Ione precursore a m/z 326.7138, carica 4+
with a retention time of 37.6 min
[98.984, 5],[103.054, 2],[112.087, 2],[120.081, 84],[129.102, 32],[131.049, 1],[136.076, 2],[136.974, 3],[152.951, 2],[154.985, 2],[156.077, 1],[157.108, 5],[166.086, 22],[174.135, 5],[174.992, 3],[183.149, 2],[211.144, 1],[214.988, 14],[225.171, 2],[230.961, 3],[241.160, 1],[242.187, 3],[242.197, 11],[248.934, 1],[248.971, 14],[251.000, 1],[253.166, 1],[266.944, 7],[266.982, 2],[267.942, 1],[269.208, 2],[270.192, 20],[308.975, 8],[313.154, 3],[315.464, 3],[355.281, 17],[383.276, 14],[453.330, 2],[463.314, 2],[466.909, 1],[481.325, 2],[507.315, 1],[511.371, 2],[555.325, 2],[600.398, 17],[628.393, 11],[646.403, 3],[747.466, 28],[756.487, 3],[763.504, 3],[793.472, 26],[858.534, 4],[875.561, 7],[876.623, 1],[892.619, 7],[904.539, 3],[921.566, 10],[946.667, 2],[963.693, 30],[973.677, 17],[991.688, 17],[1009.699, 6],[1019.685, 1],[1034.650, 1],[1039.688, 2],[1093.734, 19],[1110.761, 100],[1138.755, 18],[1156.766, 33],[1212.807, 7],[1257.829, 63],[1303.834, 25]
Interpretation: RIIKPRKVFF
Conf.: 99%
Close rivals: none
Modified residues: none; Chemical formula: C64H106N18O11; Calculated mass: 1302.8288 Da; Mass error: -2.1 ppm; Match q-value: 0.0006; Protein match: 5'-3' exoribonuclease 1 (XRN1, Q8IZH2); Position in protein: 73-82
Peak identities: 1110.761: a9 | 120.081: imm(F) | 963.693: a8 | 793.472: y6 | 1303.834: precursor | 166.086: y1 | 270.192: b2 | 1138.755: b9 | 973.677: b8-H2O | 355.281: a3 | 991.688: b8 | 383.276: b3 | 628.393: int PRKVF | 242.197: a2 | 921.566: y7 | 892.619: b7 | 313.154: y2 | 904.539: y7-NH3 | 511.371: b4 | 112.087: imm(R-NH3) | 481.325: int PRKV | 1034.650: y8 | 253.166: b2-NH3

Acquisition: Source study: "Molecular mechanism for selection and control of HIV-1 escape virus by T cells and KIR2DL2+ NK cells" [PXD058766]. The study covers Homo sapiens and Human immunodeficiency virus 1. The sample: strain: CD4.221-C*12:02; material: B lymphoblastoid cells; treatment: HIV-1 NL4-3 PolV472A infection; genotype: virus Pol V472A mutant; time: 3 days post infection; extract: HLA class I peptides (W6/32 immunoprecipitation); fraction: even fraction pool. The analysis was done without digesting the sample with a protease. The data come from Q Exactive HF.